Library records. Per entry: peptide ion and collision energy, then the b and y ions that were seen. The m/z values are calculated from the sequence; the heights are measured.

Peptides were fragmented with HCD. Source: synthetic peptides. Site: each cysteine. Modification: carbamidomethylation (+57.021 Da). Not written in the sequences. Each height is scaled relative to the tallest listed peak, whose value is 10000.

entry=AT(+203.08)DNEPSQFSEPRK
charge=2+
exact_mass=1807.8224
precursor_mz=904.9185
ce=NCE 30
|ProductMz|norm. int.|label|
|:-:|:-:|:-:|
|1075.553|10000|y9|
|400.267|3799|y3|
|538.280|1700|y9++|
|616.341|1600|y5|
|659.823|1600|y11++|
|763.410|1600|y6|
|717.336|1100|y12++|
|1204.596|600|y10|
|978.500|500|y8|
$$$$

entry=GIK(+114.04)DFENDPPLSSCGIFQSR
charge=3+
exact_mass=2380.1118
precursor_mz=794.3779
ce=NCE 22
|ProductMz|norm. int.|label|
|:-:|:-:|:-:|
|674.838|10000|y12++|
|675.346|9702|b5|
|1033.458|4900|b8|
|1041.478|4099|y9|
|707.383|3101|y6|
|537.278|3000|y4|
|954.446|2500|y8|
|867.414|2000|y7|
|789.372|1600|y14++|
|670.828|1400|b11++|
|1251.615|1400|y11|
|626.311|1200|y11++|
|413.251|1100|b3|
|614.286|1100|b10++|
|262.151|900|y2|
|390.210|900|y3|
|521.243|900|y9++|
|714.344|900|b12++|
|434.211|800|y7++|
|1340.648|800|b11|
|565.759|700|b9++|
|922.928|700|b16++|
|1130.511|700|b9|
|650.362|600|y5|
|757.860|600|b13++|
|918.432|600|b7|
|1154.562|600|y10|
|517.233|500|b8++|
|732.351|500|y13++|
|804.389|500|b6|
|528.278|400|b4|
|837.875|400|b14++|
|866.386|400|b15++|
|1060.491|400|b18++|
|1348.668|400|y12|
|171.113|300|b2|
|477.727|300|y8++|
|927.428|300|y16++|
|996.462|300|b17++|
|853.894|200|y15++|
|1427.680|200|b12|
$$$$

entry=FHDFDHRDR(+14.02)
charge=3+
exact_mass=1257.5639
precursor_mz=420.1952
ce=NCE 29
|ProductMz|norm. int.|label|
|:-:|:-:|:-:|
|299.164|10000|y4++|
|487.726|2600|y7++|
|285.135|1801|b2|
|189.135|1000|y1|
|430.212|1000|y6++|
|556.255|700|y8++|
|662.257|600|b5|
|400.162|500|b3|
|304.162|300|y2|
$$$$